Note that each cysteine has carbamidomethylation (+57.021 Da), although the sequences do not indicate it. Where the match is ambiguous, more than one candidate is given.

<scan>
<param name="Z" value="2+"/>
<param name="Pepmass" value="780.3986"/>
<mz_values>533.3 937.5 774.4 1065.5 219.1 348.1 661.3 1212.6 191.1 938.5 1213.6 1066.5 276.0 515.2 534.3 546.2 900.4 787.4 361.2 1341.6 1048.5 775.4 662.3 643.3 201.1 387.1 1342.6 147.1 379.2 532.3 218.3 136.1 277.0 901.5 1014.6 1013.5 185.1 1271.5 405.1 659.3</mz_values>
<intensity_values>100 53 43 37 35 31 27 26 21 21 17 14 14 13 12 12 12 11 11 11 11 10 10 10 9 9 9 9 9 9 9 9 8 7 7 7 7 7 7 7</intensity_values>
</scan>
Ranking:
- FAEFQYLQPGPPR(+10.01), almost certain, 99%
Modifications: a heavy SILAC label on R13
Molecular formula: C68[13C]6H104N14[15N]4O19
Mass error: +1.2 ppm
Matched intensity: 80%
Bonds covered: 9 of 12
Protein match: Cell cycle and apoptosis regulator protein 2 (CCAR2, Q8N163)
Position in protein: 405-417
Species: Homo sapiens
Precursor neutral mass: 1558.783 Da
Residues whose order the peaks leave open: F1-A2, P9-G10
Ions assigned:
533.3	y5
937.5	y8
774.4	y7
1065.5	y9
219.1	b2
348.1	b3
661.3	y6
1212.6	y10
191.1	a2
938.5	y8 isotope
1213.6	y10 isotope
1066.5	y9 isotope
515.2	y5-H2O
534.3	y5 isotope
361.2	y3-H2O
1341.6	y11
1048.5	y9-NH3
775.4	y7 isotope
662.3	y6 isotope
643.3	y6-H2O
201.1	b2-H2O
1342.6	y11 isotope
379.2	y3
136.1	imm(Y)
185.1	y1

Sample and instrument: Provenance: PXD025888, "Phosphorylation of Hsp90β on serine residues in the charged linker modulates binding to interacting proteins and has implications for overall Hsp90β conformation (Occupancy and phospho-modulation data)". This one is from Homo sapiens. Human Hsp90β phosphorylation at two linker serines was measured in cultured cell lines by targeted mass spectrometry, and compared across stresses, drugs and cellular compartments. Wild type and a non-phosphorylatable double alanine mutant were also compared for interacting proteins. The mass spectrometer was Orbitrap Fusion. Fragments were measured at unit resolution, so match them within 0.5 m/z.